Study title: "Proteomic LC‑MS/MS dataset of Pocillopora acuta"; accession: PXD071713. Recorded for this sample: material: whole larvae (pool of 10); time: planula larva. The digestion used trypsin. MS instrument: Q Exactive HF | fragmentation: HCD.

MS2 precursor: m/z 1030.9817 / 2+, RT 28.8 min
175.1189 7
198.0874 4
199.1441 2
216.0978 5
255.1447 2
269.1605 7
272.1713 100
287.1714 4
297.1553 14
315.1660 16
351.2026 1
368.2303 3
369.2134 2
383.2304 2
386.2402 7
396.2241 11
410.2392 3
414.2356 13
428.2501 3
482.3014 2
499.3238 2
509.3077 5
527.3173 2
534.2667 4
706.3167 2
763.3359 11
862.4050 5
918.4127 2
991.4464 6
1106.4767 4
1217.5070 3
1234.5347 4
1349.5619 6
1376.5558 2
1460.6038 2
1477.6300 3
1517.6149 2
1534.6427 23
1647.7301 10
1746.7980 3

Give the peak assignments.
175.1189 = y1, 272.1713 = y2, 534.2667 = y4, 706.3167 = y6, 763.3359 = y7, 862.4050 = y8, 991.4464 = y9, 1106.4767 = y10, 1234.5347 = y11, 1349.5619 = y12, 1477.6300 = y13, 1534.6427 = y14, 1647.7301 = y15, 1746.7980 = y16, 216.0978 = b3, 315.1660 = b4, 414.2356 = b5, 527.3173 = b6, 255.1447 = y2-NH3, 1217.5070 = y11-NH3, 1460.6038 = y13-NH3, 1517.6149 = y14-NH3, 198.0874 = b3-H2O, 297.1553 = b4-H2O, 396.2241 = b5-H2O, 509.3077 = b6-H2O, 287.1714 = a4, 386.2402 = a5, 499.3238 = a6, 199.1441 = internal VV

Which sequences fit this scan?
GGTVVIGQDQDEVGGDFDPR (0.99)